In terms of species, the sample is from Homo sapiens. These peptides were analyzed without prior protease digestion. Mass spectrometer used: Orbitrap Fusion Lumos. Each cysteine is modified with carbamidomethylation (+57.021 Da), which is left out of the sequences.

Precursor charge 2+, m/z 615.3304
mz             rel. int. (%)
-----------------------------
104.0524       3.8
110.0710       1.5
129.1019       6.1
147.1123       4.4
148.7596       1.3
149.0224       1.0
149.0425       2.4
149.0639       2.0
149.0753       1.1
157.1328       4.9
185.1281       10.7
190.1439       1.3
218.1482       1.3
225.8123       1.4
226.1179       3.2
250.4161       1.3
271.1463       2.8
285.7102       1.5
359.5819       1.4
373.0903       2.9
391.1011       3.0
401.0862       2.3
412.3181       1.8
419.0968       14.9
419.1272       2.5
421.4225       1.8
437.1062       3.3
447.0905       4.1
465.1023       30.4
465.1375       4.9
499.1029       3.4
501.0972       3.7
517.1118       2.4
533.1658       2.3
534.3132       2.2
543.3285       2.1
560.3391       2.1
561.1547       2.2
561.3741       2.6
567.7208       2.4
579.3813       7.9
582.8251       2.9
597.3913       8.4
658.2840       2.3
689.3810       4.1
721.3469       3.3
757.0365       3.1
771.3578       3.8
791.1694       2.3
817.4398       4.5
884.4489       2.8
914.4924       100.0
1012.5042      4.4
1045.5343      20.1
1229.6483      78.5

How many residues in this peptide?
Residues: 11.

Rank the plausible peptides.
ALMPQETQALK (confidence 0.98)

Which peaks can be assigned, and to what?
M immonium = 104.0524, y1-H2O = 129.1019, y1 = 147.1123, a2 = 157.1328, b2 = 185.1281, y5 = 560.3391, y6 = 689.3810, y7 = 817.4398, y8 = 914.4924, y9 = 1045.5343, parent = 1229.6483

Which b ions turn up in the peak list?
b2.

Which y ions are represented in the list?
y1, y5, y6, y7, y8 and y9.